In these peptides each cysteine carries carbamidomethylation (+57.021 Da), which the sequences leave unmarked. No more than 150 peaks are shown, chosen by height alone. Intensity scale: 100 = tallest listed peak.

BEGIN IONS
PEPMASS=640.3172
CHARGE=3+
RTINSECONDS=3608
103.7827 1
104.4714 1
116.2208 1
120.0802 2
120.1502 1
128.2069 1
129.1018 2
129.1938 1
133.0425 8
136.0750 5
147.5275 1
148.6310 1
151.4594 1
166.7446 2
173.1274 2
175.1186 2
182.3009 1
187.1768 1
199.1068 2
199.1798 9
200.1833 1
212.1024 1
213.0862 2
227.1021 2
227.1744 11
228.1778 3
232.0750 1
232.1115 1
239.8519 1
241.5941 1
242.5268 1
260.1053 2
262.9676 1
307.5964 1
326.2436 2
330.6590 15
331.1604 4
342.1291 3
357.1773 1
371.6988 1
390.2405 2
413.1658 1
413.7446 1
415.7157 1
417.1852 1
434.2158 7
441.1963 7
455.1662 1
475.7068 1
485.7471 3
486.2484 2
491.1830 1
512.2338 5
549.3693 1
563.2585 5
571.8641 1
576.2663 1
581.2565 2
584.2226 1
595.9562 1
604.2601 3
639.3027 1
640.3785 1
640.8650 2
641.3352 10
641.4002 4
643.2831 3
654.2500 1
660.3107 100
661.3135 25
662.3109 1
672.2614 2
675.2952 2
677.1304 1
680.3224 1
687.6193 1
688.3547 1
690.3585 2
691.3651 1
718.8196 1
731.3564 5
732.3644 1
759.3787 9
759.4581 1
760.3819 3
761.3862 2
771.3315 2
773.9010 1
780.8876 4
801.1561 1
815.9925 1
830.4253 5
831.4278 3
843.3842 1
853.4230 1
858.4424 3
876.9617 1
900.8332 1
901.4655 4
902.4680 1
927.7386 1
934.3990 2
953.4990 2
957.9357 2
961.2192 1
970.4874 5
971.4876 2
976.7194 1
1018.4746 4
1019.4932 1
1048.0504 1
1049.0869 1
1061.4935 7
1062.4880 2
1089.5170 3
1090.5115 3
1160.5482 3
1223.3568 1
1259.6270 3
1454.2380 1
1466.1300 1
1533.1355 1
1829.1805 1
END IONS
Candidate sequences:
1) ILYPDEVACVVPEVCR - almost certain
Modified residues: only the fixed ones
Molecular formula: C84H135N21O26S2
Species: Homo sapiens
Order not shown by the fragments: P4-E6, V14-C15
Peak labels:
ion	m/z
imm. C(cam)	133.0425
imm. Y	136.0750
y1	175.1186
int(PE-28)	199.1068
a2	199.1798
a2 iso1	200.1833
int(PD)	213.0862
int(PE)	227.1021
b2	227.1744
b2 iso1	228.1778
int(AC)	232.0750
int(CV-28)	232.1115
int(CV)	260.1053
y5^2	330.6590
y5^2 iso1	331.1604
int(PDE)	342.1291
b3	390.2405
y3-17	417.1852
y3	434.2158
int(PDEV)	441.1963
int(PDEVA)	512.2338
y4	563.2585
y5-17	643.2831
y5	660.3107
y5 iso1	661.3135
y5 iso2	662.3109
int(PDEVAC)	672.2614
b6	731.3564
b6 iso1	732.3644
y6	759.3787
y6 iso1	760.3819
y6 iso2	761.3862
b7	830.4253
b7 iso1	831.4278
y7	858.4424
b8	901.4655
b8 iso1	902.4680
y8	1018.4746
b9	1061.4935
b9 iso1	1062.4880
y9	1089.5170
y9 iso1	1090.5115
b11	1259.6270

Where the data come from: The sample was sourced from Homo sapiens. Sample details: clinical group: histologically normal; time: adult; material: kidney; extract: SDS-PAGE gel protein fractionation; method: gel fractionation, LTQ Orbitrap Velos; fraction: 31. The protein sample was treated with trypsin for digestion. Precursors were fragmented using HCD.